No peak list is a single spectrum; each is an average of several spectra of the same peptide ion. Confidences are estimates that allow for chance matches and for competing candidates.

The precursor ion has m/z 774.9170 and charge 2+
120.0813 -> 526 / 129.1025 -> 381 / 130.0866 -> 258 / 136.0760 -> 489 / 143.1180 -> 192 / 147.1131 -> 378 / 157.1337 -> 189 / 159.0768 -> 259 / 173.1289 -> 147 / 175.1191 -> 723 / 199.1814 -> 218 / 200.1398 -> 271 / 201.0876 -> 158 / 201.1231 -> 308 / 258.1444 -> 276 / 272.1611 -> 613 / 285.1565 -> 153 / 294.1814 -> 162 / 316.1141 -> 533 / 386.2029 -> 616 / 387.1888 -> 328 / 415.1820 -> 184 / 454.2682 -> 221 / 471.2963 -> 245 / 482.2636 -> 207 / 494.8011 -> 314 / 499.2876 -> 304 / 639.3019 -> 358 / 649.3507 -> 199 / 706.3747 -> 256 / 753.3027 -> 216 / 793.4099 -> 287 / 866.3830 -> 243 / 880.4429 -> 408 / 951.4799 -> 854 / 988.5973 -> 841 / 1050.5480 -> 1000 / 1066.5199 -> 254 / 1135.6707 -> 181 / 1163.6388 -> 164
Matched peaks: 129.10: y1-H2O, 130.09: y1-NH3, 136.08: immonium Y, 147.11: y1, 159.08: b2, 258.14: y2-H2O, 272.16: b3, 285.16: int(GLN), 386.20: b4, 471.30: a5, 482.26: b5-NH3, 499.29: b5, 649.35: y5, 706.37: y6, 793.41: y7, 880.44: y8, 951.48: y9, 1050.55: y10, 1163.64: y11
Matches: {"TGLNIVASSGPYLEK": "99%"}
Formula: C69H113N17O23
Explained intensity: 53%
Backbone bonds with an ion: 10 of 14
Order taken from the database: T1-G2, P11-E14

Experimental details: Organism of origin: Escherichia coli. Ion dissociation was performed by HCD.